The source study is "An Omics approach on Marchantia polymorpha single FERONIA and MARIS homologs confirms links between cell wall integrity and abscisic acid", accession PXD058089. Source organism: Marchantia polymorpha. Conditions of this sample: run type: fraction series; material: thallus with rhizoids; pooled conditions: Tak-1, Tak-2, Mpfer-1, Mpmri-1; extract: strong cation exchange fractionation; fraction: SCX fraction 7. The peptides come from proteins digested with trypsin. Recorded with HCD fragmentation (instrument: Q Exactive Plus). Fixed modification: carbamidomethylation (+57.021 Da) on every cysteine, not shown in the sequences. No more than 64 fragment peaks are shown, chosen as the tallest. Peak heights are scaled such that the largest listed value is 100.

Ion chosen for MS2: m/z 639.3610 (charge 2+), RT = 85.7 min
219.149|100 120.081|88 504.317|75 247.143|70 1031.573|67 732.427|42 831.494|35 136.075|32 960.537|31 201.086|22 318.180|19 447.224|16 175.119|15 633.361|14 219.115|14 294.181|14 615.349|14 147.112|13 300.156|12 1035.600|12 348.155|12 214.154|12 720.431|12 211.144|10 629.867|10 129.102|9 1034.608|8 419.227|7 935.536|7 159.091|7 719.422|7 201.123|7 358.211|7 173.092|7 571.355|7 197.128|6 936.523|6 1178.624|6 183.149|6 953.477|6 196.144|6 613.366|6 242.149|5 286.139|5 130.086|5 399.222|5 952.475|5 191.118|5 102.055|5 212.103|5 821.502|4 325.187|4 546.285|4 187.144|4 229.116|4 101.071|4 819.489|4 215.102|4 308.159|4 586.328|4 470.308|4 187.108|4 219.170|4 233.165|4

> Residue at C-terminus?
Lysine, K.

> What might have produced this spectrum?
{"VFAEVVEPLFK": "99%"}

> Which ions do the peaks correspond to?
immonium E = 102.055, immonium F = 120.081, y1-H2O = 129.102, y1-NH3 = 130.086, y1 = 147.112, internal AE-CO = 173.092, internal PL-CO = 183.149, internal AE = 201.086, internal EV-CO = 201.123, internal PL = 211.144, a2 = 219.149, internal EV = 229.116, b2 = 247.143, y2 = 294.181, internal AEV = 300.156, b3 = 318.180, internal FAE = 348.155, internal PLF = 358.211, internal AEVV = 399.222, a4 = 419.227, b4 = 447.224, y4 = 504.317, b5 = 546.285, y5-H2O = 615.349, y5 = 633.361, y6 = 732.427, y7 = 831.494, y8 = 960.537, y9 = 1031.573

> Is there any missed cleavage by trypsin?
Zero.

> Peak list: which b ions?
b2, b3, b4 and b5.

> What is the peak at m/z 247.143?
At m/z 247.143 the ion is b2, which denotes the first 2 residues (VF), charge 1+.

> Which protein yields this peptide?
sphingosine kinase (AXG93_2886s1250, A0A176WQ78), residues 128 to 138; the same sequence is also encoded elsewhere (other genes: 1).